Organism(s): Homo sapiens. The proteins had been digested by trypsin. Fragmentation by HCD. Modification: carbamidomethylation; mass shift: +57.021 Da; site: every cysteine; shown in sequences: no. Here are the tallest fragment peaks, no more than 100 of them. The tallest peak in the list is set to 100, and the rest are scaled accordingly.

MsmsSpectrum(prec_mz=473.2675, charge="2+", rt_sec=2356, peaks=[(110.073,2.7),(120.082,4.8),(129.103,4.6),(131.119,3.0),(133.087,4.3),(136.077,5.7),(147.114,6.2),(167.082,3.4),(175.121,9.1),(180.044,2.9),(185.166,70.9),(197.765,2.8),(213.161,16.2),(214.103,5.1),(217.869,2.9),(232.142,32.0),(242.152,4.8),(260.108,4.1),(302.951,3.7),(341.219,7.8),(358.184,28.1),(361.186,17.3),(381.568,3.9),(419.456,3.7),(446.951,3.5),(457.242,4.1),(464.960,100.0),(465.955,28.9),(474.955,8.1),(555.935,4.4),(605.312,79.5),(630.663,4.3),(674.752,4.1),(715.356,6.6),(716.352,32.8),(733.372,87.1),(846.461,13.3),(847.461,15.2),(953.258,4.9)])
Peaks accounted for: {"y1 +R": 175.121, "y2 +G": 232.142, "y3 +E": 361.186, "y5 +ML": 605.312, "y6 +Q": 733.372, "y7 +L": 846.461, "b2 +VL": 213.161, "b3 +Q": 341.219, "y4-NH3": 457.242, "y6-H2O": 715.356, "y6-NH3": 716.352, "y6-H2O++": 358.184, "a2": 185.166, "internal LQ": 242.152, "internal QM": 260.108}
Proposed peptide: VLQMLEGR
Match confidence: 0.99
Mods: none
Calculated mass: 944.5113 Da
Explained intensity: 64%
Bonds covered: 6 of 7
Protein match: LisH domain-containing protein ARMC9 (ARMC9, Q7Z3E5)
Taxon: Homo sapiens
Observed mass: 944.520 Da